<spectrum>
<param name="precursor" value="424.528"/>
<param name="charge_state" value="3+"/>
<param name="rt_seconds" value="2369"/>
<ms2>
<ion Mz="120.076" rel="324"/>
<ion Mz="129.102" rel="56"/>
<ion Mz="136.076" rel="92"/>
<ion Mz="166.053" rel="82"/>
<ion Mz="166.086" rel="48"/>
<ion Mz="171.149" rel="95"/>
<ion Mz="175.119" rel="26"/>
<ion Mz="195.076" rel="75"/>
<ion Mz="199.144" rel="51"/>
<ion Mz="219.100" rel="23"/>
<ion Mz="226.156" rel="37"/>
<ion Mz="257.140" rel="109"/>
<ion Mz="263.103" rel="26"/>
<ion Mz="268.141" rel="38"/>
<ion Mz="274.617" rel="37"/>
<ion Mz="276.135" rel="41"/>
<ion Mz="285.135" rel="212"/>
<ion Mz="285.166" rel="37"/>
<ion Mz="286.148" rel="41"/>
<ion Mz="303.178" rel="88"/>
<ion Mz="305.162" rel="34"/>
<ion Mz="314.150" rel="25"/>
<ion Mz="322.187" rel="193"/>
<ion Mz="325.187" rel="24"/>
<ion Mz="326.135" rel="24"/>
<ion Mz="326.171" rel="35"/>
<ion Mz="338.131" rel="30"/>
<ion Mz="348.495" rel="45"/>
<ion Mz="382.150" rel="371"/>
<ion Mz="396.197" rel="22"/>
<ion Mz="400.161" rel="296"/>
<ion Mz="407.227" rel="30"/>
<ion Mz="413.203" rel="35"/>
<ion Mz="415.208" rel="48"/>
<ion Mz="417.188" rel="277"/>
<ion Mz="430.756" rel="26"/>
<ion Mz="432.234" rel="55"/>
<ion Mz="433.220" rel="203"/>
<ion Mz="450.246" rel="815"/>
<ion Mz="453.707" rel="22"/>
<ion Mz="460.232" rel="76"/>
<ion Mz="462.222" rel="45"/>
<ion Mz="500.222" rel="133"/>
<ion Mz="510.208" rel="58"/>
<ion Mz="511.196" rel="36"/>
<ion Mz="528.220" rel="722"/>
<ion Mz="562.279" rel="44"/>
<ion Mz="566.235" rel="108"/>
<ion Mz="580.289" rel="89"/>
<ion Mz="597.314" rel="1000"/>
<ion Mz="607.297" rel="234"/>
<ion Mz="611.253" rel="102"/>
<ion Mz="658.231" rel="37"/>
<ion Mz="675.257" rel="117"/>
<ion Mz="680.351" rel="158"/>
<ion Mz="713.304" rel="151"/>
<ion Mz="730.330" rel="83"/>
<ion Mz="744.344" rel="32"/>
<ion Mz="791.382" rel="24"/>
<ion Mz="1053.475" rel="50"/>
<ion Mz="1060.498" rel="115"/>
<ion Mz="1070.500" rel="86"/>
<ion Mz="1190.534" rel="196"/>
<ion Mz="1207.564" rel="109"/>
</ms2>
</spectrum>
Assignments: 166.086 -> y1 +F | 322.187 -> y2 +R | 450.246 -> y3 +Q | 597.314 -> y4 +F | 744.344 -> y5 +M[Oxidation] | 285.135 -> b2 +HF | 400.161 -> b3 +D | 528.220 -> b4 +Q | 675.257 -> b5 +M[Oxidation] | 338.131 -> b5^2 | 305.162 -> y2-17 | 432.234 -> y3-18 | 433.220 -> y3-17 | 580.289 -> y4-17 | 680.351 -> y5-64 | 1070.500 -> y8-64 | 382.150 -> b3-18 | 510.208 -> b4-18 | 511.196 -> b4-17 | 611.253 -> b5-64 | 658.231 -> b5-17 | 257.140 -> a2 | 500.222 -> a4 | 263.103 -> int. FD | 276.135 -> int. FQ | 285.166 -> int. QR
Assignment: HFDQM[Oxidation]FQRF (0.99)
Modified residues: oxidation on M5
Formula: C58H78N16O15S
Cleavages seen: 7 of 8
Neutral mass: 1270.562 Da

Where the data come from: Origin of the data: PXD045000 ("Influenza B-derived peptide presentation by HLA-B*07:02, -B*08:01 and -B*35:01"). Origin (species): Homo sapiens. Recorded for this sample: strain: C1R.B*35:01; material: B-lymphoblastoid cells; genotype: transfected with HLA-B*35:01; treatment: uninfected; extract: HLA class I peptides immunopurified with W6/32 antibody; fraction: pool 5. No enzymatic digestion preceded the measurement of these peptides. MS/MS acquired on Q Exactive.